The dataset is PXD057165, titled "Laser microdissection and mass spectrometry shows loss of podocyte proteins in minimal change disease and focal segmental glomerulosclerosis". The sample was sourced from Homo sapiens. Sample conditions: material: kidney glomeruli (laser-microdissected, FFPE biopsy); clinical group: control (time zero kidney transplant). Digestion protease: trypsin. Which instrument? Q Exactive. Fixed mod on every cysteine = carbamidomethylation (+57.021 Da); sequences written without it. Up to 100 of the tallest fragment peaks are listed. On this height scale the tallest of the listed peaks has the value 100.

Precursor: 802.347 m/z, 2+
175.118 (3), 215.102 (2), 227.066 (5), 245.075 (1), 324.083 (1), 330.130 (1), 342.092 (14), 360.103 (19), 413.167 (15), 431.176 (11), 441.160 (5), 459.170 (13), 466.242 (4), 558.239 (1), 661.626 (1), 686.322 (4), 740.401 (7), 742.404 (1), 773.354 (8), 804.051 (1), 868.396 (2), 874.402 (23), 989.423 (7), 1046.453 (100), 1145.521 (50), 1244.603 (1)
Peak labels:
175.12: y1 +R
466.24: y3 +YQ
686.32: y5 +GY
773.35: y6 +S
874.40: y7 +T
989.42: y8 +D
1046.45: y9 +G
1145.52: y10 +V
1244.60: y11 +V
245.08: b2 +ED
360.10: b3 +D
459.17: b4 +V
558.24: b5 +V
227.07: b2-H2O
342.09: b3-H2O
441.16: b4-H2O
431.18: a4
215.10: internal DV
330.13: internal DDV
Peptide: EDDVVGDTSGYYQR
Estimated probability: 0.99
PTMs: none | Calculated monoisotopic mass: 1602.6798 Da | Bonds covered: 10 of 13 | Organism: Homo sapiens